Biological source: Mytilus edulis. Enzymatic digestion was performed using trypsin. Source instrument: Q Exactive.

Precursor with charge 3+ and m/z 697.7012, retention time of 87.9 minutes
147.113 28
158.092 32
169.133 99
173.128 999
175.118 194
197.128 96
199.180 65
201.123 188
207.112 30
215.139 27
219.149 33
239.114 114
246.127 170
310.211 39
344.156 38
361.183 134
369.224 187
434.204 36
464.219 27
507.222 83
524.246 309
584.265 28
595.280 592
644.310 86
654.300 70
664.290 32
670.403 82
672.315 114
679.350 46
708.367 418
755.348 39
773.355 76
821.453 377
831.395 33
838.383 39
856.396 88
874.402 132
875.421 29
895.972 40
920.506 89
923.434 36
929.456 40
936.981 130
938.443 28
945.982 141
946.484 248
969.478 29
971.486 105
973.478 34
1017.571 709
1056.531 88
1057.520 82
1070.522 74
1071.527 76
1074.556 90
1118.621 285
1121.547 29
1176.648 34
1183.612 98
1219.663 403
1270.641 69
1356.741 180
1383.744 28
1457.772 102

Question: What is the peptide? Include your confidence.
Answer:
1. SITGFQTHTTPVLLAYGER [0.99]

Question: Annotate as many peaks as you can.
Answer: 158.092 y1-NH3; 169.133 internal PV-CO; 173.128 a2; 175.118 y1; 197.128 internal PV; 201.123 b2; 215.139 internal IT; 239.114 internal TH; 310.211 internal PVL; 344.156 y3-NH3; 361.183 y3; 434.204 internal TGFQ; 507.222 y4-NH3; 524.246 y4; 595.280 y5; 708.367 y6; 821.453 y7; 920.506 y8; 936.981 y17-H2O^2; 945.982 y17^2; 946.484 y17^2 iso1; 973.478 b9; 1017.571 y9; 1118.621 y10; 1219.663 y11; 1270.641 b12; 1356.741 y12; 1383.744 b13; 1457.772 y13

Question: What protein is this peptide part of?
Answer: 26S proteasome non-ATPase regulatory subunit 2 (MEDL_37370, A0A8S3T0I4), residues 870 to 888 (not unique: other genes encoding it, 1).

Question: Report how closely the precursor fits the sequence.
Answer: The m/z should be 697.7005 in theory, so the error is +1.0 ppm.

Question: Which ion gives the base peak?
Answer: mz=173.128; ion=a2; description=the first 2 residues (SI), charge 1+, minus CO

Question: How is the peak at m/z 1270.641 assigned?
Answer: The m/z 1270.641 peak is b12, meaning the first 12 residues (SITGFQTHTTPV), charge 1+.